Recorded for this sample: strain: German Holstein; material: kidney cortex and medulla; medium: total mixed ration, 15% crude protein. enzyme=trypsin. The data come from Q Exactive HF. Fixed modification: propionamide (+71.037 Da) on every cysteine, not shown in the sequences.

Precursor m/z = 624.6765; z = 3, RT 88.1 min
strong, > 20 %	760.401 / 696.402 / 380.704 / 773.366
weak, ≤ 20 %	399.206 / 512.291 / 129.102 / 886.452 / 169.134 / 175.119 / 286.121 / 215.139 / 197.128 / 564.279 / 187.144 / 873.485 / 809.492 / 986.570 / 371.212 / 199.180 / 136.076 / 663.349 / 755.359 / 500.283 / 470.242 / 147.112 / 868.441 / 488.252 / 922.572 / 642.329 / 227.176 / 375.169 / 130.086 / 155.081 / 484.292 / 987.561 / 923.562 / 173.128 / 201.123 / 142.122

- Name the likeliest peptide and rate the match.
  ITMAAPGMILLPVLM(ox)ER
Confidence in the match: high
Alternative assignments: none

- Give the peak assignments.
    175.119 y1
  564.279 y4
  663.349 y5
  760.401 y6
  380.704 y6 2+
  873.485 y7
  986.570 y8
  215.139 b2
  488.252 b5
  642.329 b7
  773.366 b8
  886.452 b9
  500.283 y4-CH4SO
  696.402 y6-CH4SO
  809.492 y7-CH4SO
  922.572 y8-CH4SO
  197.128 b2-H2O
  399.206 b4-H2O
  470.242 b5-H2O
  755.359 b8-H2O
  868.441 b9-H2O
  187.144 a2
  155.081 internal PG
  199.180 internal IL-CO
  227.176 internal IL
  286.121 internal PGM
  375.169 internal TMAA
  512.291 internal PGMIL

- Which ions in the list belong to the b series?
  b2, b5, b7, b8 and b9.

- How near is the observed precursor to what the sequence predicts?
  Calculated m/z: 624.6767; error: -0.3 ppm.

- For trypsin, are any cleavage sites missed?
  None.